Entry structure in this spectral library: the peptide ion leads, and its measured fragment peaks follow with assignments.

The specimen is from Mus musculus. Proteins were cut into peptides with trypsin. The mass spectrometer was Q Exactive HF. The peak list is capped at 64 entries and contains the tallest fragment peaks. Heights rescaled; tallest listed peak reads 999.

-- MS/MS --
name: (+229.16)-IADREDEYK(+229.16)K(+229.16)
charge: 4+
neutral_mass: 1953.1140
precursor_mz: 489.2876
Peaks
	100.098 / 28
	102.056 / 150 imm. E
	110.072 / 171
	112.088 / 32 imm. R-NH3
	115.087 / 38
	136.076 / 126 imm. Y
	145.061 / 36
	167.082 / 83
	175.119 / 96
	176.160 / 42
	188.160 / 33
	229.167 / 34
	230.170 / 999 intact tag
	248.181 / 39
	260.088 / 129
	272.172 / 97
	301.208 / 32
	302.585 / 95
	315.260 / 121 a1
	343.214 / 99 b4^2
	343.255 / 178 b1
	367.271 / 78 y2^2
	376.276 / 700 y1
	376.302 / 30
	414.292 / 151 b2
	429.257 / 81
	448.803 / 170 y3^2
	465.249 / 254 b6^2
	475.345 / 149
	475.942 / 114 y7^3
	504.320 / 84 y4-H2O^2
	512.822 / 32
	513.325 / 211 y4^2
	515.773 / 39
	529.320 / 297 b3
	529.768 / 43 b7^2
	533.296 / 79
	546.346 / 92
	570.838 / 79 y5^2
	575.659 / 134
	576.411 / 32
	593.661 / 45
	593.997 / 76
	594.664 / 79
	599.337 / 183
	634.852 / 32
	635.357 / 76 y6^2
	668.392 / 94 b4-NH3
	720.369 / 32
	720.872 / 36
	772.366 / 42
	785.429 / 40
	810.932 / 28
	811.427 / 89
	814.441 / 30
	819.444 / 92
	820.440 / 140
	822.450 / 91
	822.948 / 110
	867.514 / 36
	868.514 / 93
	870.527 / 45
	912.466 / 33 b6-NH3
	1491.754 / 43
Confidence in the match: very strong, 99%

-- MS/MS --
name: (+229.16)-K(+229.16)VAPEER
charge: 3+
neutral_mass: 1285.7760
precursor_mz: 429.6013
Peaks
	102.056 / 91 imm. E
	112.088 / 175 imm. R-NH3
	115.087 / 131
	116.071 / 197
	136.076 / 74
	154.062 / 51
	157.109 / 48 y1-H2O
	158.093 / 250 y1-NH3
	173.150 / 55
	175.119 / 999 y1
	186.153 / 53
	188.160 / 65
	199.109 / 74 internal PE-CO
	226.119 / 58
	227.103 / 233 internal PE
	230.171 / 670 intact tag
	246.157 / 194
	247.197 / 83
	269.125 / 103
	273.213 / 71
	280.221 / 304
	287.136 / 93 y2-NH3
	294.218 / 292 b1^2
	301.208 / 66
	304.162 / 776 y2
	317.203 / 202
	329.755 / 461
	343.263 / 74
	343.752 / 432 b2^2
	356.146 / 101 internal PEE
	365.274 / 264
	378.770 / 73
	379.271 / 722 b3^2
	432.248 / 58
	432.313 / 81
	433.310 / 89
	456.220 / 50
	470.225 / 48
	478.322 / 266
	492.320 / 262 b5^2
	513.232 / 183 y4-NH3
	528.373 / 50
	529.314 / 65
	529.373 / 82
	530.259 / 269 y4
	531.381 / 69
	556.837 / 54 b6^2
	564.835 / 56
	565.333 / 330
	587.429 / 65 b1
	600.407 / 115
	601.296 / 146 y5
	603.416 / 90
	700.372 / 149
	701.359 / 56
	702.340 / 54
	798.507 / 63
	826.506 / 60
	955.514 / 58
	959.524 / 46
	972.534 / 322
	974.537 / 107
	976.556 / 156
	978.547 / 192
Confidence in the match: very strong, 99%